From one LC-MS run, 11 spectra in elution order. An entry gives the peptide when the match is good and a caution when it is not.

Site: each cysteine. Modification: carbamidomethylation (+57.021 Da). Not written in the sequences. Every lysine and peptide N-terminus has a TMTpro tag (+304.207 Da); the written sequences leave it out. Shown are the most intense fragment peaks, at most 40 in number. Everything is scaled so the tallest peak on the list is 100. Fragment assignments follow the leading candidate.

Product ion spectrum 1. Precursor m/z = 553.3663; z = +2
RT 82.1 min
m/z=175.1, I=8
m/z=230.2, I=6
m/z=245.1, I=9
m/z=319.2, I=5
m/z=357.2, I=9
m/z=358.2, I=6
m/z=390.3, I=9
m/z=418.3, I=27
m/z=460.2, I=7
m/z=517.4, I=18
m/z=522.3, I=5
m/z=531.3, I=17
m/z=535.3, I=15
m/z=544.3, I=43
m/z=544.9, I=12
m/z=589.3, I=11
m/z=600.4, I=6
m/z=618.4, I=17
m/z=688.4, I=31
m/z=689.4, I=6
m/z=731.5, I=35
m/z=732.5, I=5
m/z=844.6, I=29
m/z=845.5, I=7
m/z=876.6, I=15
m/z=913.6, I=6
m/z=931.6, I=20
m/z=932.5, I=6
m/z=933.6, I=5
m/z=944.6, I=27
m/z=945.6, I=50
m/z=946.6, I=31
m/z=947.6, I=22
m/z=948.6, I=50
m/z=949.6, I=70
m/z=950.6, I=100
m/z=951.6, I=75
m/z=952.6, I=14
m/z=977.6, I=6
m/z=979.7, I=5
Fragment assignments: y(1) +R = 175.1 | y(5) = 589.3 | y(6) +V = 688.4 | b(1) +L = 418.3 | b(2) +V = 517.4 | b(3) +T = 618.4 | b(4) +L = 731.5 | b(5) +I = 844.6 | b(6) +S = 931.6 | y(2)-NH3 = 245.1 | y(3)-H2O = 357.2 | b(3)-H2O = 600.4 | b(6)-H2O = 913.6 | a(1) = 390.3 | precursor-H2O++ = 544.3 | y(6) M+1 = 689.4 | b(4) M+1 = 732.5 | b(5) M+1 = 845.5 | b(6) M+1 = 932.5
ID: LVTLISR
Reliability: 75%
Other candidates: LVTLLSR - 20%
The sequence fits with Ile and with Leu.

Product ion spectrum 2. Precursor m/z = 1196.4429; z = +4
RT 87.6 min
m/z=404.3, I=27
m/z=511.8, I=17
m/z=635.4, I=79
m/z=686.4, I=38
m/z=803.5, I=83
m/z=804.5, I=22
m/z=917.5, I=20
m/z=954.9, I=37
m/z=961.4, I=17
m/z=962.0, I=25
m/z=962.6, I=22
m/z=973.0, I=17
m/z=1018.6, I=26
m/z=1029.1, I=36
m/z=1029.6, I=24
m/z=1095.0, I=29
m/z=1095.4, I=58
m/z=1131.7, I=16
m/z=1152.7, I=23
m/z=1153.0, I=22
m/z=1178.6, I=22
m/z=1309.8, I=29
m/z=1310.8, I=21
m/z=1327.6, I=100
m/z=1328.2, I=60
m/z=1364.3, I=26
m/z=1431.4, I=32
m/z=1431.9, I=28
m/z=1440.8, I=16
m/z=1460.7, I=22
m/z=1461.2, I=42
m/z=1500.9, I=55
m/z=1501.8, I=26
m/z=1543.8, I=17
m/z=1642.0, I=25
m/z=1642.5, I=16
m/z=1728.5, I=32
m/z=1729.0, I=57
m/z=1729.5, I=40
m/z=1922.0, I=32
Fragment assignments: y(3) +PSK = 635.4 | y(5) +PA = 803.5 | y(6) +N = 917.5 | y(7) +T = 1018.6 | y(8) +L = 1131.7 | y(12) = 1500.9 | y(17) = 1922.0 | y(17)++ = 962.0 | y(26)++ = 1729.0 | y(26)+++ = 1152.7 | y(36)+++ = 1460.7 | b(1) +V = 404.3 | b(4) +PAN = 686.4 | b(14)++ = 973.0 | b(15)++ +L = 1029.1 | b(20)++ = 1431.4 | b(20)+++ = 954.9 | b(25)++ = 1642.0 | b(25)+++ = 1095.4 | b(11)-H2O = 1309.8 | b(32)+++ or b(11) = 1327.6 | y(5) M+1 = 804.5 | b(11)-H2O M+1 = 1310.8 | y(12) M+1 = 1501.8
ID: VPANPASVSTVPSKLPTSSKPPGAVPSNALTNPAPSK
Reliability: 90%
Other candidates: -

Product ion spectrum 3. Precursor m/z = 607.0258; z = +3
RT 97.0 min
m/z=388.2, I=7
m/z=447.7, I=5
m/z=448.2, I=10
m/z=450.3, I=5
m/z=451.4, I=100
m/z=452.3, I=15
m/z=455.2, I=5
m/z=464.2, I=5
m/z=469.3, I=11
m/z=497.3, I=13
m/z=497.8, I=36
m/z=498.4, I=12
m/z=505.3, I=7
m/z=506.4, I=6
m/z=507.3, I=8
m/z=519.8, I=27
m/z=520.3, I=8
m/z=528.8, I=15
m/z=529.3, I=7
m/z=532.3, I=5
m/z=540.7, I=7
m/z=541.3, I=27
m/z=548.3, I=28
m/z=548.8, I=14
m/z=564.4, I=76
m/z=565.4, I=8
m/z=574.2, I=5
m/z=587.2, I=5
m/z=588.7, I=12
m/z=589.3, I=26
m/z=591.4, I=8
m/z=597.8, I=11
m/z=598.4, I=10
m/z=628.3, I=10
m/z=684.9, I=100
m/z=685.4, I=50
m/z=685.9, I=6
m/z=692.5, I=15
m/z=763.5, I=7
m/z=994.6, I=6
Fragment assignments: y(1) +K = 451.4 | y(2) +L = 564.4 | y(3) +Q = 692.5 | y(4) +A = 763.5 | b(7)++ = 528.8 | b(9)++ +AQ = 628.3 | b(10)++ +L = 684.9 | b(7)-H2O++ = 519.8 | y(1) M+1 = 452.3 | y(2) M+1 = 565.4
ID: VM(+15.99)GFSTLAQLK
Reliability: 90%
Other candidates: -

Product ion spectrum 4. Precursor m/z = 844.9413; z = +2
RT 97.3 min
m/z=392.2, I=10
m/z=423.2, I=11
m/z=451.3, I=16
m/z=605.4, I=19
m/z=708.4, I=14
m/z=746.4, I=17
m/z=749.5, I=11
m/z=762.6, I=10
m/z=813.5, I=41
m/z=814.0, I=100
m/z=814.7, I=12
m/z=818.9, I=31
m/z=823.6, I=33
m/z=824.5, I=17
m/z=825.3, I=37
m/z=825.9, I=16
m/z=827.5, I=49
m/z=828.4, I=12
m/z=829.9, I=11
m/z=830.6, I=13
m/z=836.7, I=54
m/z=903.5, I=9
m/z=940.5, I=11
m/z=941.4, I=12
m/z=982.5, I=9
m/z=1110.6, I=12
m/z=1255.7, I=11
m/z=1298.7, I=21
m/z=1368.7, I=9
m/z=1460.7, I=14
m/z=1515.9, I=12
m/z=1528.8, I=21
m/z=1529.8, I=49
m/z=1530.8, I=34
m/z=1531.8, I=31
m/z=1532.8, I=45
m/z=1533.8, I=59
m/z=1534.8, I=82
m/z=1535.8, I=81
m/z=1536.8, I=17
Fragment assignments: y(6) = 749.5 | b(1) +S = 392.2 | b(4) +STQ = 708.4 | b(6) +MT = 940.5 | a(2) = 451.3
ID: SSTQMTWGALFR
Reliability: 90%
Other candidates: -

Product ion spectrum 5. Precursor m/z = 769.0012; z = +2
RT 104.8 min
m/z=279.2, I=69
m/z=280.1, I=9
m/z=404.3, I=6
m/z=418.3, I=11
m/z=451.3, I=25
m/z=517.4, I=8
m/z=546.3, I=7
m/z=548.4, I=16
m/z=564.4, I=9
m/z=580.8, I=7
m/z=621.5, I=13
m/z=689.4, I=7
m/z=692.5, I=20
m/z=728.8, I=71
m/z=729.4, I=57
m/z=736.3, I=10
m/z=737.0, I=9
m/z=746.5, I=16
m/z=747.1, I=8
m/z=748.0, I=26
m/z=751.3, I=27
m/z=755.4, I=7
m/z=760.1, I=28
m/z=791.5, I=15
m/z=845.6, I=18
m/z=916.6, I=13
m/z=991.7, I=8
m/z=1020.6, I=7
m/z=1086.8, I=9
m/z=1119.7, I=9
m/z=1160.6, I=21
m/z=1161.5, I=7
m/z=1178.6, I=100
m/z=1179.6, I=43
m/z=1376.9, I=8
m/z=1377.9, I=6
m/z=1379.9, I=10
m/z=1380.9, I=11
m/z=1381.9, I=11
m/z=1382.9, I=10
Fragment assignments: y(1) +K = 451.3 | y(2) +L = 564.4 | y(3) +G = 621.5 | y(4) +A = 692.5 | y(5) +V = 791.5 | y(7) +SI = 991.7 | y(8) +Q = 1119.7 | b(1) +L = 418.3 | b(2) +Q = 546.3 | b(4) +SI = 746.5 | b(5) +V = 845.6 | b(6) +A = 916.6 | b(8) +GL = 1086.8 | b(4)-NH3 = 729.4 | precursor-H2O++ = 760.1
ID: LQSIVAGLK
Reliability: 99%
Other candidates: -

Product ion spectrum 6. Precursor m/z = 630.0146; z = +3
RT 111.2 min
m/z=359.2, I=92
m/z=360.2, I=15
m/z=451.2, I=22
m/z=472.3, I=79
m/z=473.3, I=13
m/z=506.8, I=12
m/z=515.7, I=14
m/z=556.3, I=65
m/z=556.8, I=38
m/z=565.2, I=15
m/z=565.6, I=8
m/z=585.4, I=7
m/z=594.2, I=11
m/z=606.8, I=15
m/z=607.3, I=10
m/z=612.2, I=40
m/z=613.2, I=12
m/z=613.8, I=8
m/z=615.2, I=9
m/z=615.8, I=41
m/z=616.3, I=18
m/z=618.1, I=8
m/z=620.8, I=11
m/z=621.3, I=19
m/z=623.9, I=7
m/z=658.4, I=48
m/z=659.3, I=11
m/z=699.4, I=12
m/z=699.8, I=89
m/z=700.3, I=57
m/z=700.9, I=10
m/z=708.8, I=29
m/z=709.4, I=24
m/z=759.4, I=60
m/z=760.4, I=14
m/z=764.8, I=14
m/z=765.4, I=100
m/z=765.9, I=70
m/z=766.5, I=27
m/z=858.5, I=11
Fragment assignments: y(3) +PSR = 359.2 | y(4) +L = 472.3 | y(5) +W = 658.4 | y(6) +T = 759.4 | y(7) +V = 858.5 | b(7)++ = 515.7 | b(8)++ +V = 565.6 | b(9)++ +T = 615.8 | b(10)++ +W = 708.8 | b(11)++ +L = 765.4 | b(7)-H2O++ = 506.8 | b(8)-H2O++ = 556.3 | b(9)-H2O++ = 606.8 | precursor-H2O+++ = 623.9 | y(3) M+1 = 360.2 | y(4) M+1 = 473.3 | y(5) M+1 = 659.3 | y(6) M+1 = 760.4
ID: AGYLGYTVTWLPSR
Reliability: 99%
Other candidates: -

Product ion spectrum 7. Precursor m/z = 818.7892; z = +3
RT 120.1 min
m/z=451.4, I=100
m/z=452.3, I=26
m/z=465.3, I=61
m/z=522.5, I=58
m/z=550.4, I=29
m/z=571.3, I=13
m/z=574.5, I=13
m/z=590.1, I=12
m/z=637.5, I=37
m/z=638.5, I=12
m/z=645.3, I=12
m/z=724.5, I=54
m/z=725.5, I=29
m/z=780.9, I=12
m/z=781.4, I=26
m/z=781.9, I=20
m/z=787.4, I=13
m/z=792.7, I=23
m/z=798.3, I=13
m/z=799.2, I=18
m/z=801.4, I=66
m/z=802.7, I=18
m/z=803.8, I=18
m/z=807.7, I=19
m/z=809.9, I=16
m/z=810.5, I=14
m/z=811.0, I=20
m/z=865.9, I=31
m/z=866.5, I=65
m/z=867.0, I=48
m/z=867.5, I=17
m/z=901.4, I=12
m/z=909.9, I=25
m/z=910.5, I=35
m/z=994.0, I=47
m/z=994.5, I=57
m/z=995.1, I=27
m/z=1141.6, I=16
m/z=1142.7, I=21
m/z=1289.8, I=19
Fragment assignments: y(1) +K = 451.4 | y(2) +V = 550.4 | y(3) +S = 637.5 | y(4) +S = 724.5 | y(16)++ = 994.0 | b(4) = 787.4 | b(7) +LQI = 1141.6 | b(8)++ +F = 645.3 | b(11)++ +SQG = 780.9 | b(12)++ +G = 809.9 | b(13)++ +I = 865.9 | b(14)++ +S = 909.9 | y(1) M+1 = 452.3 | y(3) M+1 = 638.5 | y(4) M+1 = 725.5
ID: YTM(+15.99)ALQIFSQGGISSVK
Reliability: 90%
Other candidates: -

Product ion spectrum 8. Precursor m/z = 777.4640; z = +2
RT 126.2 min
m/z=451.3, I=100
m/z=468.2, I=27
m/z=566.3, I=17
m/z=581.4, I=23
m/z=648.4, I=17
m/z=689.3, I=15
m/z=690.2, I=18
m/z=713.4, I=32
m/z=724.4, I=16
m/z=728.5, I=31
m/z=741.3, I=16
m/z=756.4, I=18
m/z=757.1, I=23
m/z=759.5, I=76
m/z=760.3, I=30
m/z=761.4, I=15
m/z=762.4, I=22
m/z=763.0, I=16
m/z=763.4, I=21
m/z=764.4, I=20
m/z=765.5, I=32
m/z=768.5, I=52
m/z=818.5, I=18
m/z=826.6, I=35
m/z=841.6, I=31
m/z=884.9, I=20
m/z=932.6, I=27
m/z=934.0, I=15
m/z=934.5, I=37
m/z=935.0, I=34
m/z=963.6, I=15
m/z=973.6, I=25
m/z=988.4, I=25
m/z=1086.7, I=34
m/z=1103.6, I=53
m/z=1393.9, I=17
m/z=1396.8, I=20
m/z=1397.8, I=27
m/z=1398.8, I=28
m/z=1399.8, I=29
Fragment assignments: y(1) +K = 451.3 | y(2) +D = 566.3 | y(3) +F = 713.4 | y(4) +L = 826.6 | y(5) +F = 973.6 | y(6) +L = 1086.7 | b(1) +Y = 468.2 | b(2) +L = 581.4 | b(3) +F = 728.5 | b(4) +L = 841.6 | b(6) +FD = 1103.6 | precursor-H2O++ = 768.5
ID: YLFLFDK
Reliability: 99%
Other candidates: -

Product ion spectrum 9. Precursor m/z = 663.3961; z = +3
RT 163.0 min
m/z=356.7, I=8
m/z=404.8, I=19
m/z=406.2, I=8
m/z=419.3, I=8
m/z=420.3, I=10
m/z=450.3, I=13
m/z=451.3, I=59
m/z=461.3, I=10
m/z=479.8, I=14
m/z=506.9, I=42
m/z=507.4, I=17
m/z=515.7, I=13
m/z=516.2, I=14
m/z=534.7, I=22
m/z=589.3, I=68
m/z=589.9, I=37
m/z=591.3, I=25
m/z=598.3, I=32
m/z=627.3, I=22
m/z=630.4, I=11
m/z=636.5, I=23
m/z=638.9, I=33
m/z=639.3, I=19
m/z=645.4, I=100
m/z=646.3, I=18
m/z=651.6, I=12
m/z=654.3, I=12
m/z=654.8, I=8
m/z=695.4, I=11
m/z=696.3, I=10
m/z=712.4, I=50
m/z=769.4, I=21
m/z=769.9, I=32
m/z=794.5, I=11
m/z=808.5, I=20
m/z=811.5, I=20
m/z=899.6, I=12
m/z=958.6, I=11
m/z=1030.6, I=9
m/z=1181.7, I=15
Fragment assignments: y(1) +K = 451.3 | y(2) +M(+15.99) = 598.3 | y(3) +N = 712.4 | y(3)++ = 356.7 | y(4) +V = 811.5 | y(4)++ = 406.2 | y(5) +F = 958.6 | y(5)++ = 479.8 | y(8)++ +LSL = 636.5 | b(7) = 1030.6 | b(7)++ = 516.2 | b(8)++ +F = 589.3 | b(9)++ +V = 638.9 | b(11)++ +NM(+15.99) = 769.9 | y(3)-NH3 = 695.4 | y(4)-NH3 = 794.5 | b(6)-H2O = 899.6 | b(6)-H2O++ = 450.3 | b(7)-H2O++ = 506.9
ID: GLEILSLFVNM(+15.99)K
Reliability: 99%
Other candidates: -

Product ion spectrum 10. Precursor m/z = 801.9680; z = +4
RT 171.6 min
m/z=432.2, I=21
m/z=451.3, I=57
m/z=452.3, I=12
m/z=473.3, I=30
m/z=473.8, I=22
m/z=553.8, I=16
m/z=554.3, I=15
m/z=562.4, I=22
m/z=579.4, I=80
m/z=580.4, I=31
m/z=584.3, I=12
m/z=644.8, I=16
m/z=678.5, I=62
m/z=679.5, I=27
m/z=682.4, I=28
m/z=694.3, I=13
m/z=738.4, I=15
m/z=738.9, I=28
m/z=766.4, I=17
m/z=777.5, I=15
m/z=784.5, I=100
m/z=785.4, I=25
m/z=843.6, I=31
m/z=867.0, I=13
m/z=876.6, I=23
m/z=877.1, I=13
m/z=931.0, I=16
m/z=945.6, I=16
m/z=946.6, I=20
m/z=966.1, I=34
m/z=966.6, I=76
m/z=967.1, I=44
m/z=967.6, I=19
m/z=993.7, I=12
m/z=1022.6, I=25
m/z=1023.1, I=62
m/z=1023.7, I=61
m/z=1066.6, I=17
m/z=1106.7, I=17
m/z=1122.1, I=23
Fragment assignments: y(1) +K = 451.3 | y(2) +Q = 579.4 | y(3) +V = 678.5 | y(4) +V = 777.5 | y(6) +PA = 945.6 | y(6)++ = 473.3 | b(6) = 993.7 | b(12)++ = 867.0 | b(14)++ +QA = 966.1 | b(15)++ +L = 1022.6 | y(2)-NH3 = 562.4 | b(7) or y(17)++ = 1106.7 | y(1) M+1 = 452.3 | y(2) M+1 = 580.4 | y(3) M+1 = 679.5
ID: IYVAELIQQLQQQALSEPAVVQK
Reliability: 90%
Other candidates: -

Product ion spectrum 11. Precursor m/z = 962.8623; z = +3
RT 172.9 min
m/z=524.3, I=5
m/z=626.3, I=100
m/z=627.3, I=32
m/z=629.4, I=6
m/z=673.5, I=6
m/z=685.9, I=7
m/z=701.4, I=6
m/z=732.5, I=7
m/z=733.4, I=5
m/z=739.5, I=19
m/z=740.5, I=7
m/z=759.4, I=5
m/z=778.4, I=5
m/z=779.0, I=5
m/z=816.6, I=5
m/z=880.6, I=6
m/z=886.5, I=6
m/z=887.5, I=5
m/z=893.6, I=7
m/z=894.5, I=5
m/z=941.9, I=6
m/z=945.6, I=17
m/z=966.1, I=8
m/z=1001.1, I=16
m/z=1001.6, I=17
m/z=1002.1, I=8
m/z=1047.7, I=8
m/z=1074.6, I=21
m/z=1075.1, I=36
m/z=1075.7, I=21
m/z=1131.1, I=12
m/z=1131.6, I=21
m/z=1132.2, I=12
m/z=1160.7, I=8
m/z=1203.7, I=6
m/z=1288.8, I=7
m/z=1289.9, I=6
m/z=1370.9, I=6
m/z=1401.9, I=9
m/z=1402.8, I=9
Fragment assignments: y(5) = 626.3 | y(6) +L = 739.5 | y(7) +M(+15.99) = 886.5 | b(4) = 673.5 | b(7) +M(+15.99)QV = 1047.7 | b(8) +L = 1160.7 | b(9) +Q = 1288.8 | b(10) +L = 1401.9 | b(16)++ = 1001.1 | b(17)++ +M(+15.99) = 1074.6 | b(18)++ +L = 1131.1 | y(5) M+1 = 627.3 | y(6) M+1 = 740.5 | b(9) M+1 = 1289.9 | b(10) M+1 = 1402.8
ID: AALIM(+15.99)QVLQLTADQIAM(+15.99)LPPEQR
Reliability: 90%
Other candidates: -

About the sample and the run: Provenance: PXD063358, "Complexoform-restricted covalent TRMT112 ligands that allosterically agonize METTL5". Sample source (organism): Homo sapiens. Sample conditions: strain: Ramos; material: cells; extract: streptavidin enrichment of probe-labelled proteins (protein-directed ABPP); method: TMT multiplex, MS3, Orbitrap; multiplexed conditions: DMSO or competitors FWG-1A, FWG-1B, FWG-2A, FWG-2B (50 µM, 3 h) followed by alkyne probes FWG-3A, FWG-3B, FWG-4A, FWG-4B (10 µM, 1 h); fraction: 01. Enzymatic digestion was performed using trypsin. Fragmentation used: CID. Expect fragment mass errors of up to 0.5 m/z.